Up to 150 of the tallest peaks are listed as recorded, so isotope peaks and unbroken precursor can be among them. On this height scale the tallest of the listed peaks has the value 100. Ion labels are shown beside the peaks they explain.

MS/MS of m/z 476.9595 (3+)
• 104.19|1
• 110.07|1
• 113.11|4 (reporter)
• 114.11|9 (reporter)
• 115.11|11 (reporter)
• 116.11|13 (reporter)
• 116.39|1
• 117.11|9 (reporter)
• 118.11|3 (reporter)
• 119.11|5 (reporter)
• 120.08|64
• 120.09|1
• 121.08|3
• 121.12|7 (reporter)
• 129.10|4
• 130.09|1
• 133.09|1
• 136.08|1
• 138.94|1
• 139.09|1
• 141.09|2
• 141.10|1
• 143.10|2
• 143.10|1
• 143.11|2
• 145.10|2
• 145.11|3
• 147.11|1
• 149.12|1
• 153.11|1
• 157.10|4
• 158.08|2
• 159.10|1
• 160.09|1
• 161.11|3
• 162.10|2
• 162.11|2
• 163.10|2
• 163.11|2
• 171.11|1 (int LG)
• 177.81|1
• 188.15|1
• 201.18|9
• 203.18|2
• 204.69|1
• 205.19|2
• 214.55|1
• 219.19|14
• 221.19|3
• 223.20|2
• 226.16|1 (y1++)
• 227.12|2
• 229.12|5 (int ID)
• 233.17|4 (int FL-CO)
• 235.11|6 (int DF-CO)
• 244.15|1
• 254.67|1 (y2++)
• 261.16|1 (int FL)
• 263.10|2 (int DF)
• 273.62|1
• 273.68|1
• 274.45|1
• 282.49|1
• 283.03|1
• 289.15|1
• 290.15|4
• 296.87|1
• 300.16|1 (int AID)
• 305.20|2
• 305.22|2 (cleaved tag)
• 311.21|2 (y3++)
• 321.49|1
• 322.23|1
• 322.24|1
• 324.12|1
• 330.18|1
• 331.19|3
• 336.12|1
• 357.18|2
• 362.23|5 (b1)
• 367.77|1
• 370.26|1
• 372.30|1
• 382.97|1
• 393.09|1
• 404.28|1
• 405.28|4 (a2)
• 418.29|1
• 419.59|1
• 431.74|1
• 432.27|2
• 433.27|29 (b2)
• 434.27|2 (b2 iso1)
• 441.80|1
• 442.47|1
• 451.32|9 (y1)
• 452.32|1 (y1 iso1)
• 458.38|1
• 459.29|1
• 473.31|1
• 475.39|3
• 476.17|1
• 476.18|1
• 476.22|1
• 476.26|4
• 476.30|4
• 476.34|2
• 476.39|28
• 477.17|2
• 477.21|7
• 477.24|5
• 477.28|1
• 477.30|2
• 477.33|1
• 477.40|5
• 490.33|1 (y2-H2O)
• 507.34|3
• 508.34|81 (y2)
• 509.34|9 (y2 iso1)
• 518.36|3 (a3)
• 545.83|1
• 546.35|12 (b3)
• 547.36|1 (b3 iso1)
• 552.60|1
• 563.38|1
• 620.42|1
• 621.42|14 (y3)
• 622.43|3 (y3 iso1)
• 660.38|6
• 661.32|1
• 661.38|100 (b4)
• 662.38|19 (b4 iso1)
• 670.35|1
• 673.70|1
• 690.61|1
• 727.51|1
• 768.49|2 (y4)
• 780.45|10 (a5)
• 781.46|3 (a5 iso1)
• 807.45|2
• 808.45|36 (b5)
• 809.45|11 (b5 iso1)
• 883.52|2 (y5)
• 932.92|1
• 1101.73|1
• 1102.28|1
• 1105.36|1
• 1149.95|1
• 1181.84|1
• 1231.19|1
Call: [+304.2054]-GAIDFLGK[+304.2054]
Estimated confidence: confident
Chemical formula: C52[13C]14H109N15[15N]2O17; Calculated mass: 1427.8598 Da; Mass error: -2.2 ppm; Share of listed intensity explained: 62%; Bond coverage: 7 of 7

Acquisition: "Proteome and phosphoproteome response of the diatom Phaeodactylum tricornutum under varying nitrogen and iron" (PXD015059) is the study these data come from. The sample is from Phaeodactylum tricornutum. Sample details: material: cells; fraction: fraction 4. Recorded on LTQ Orbitrap Velos.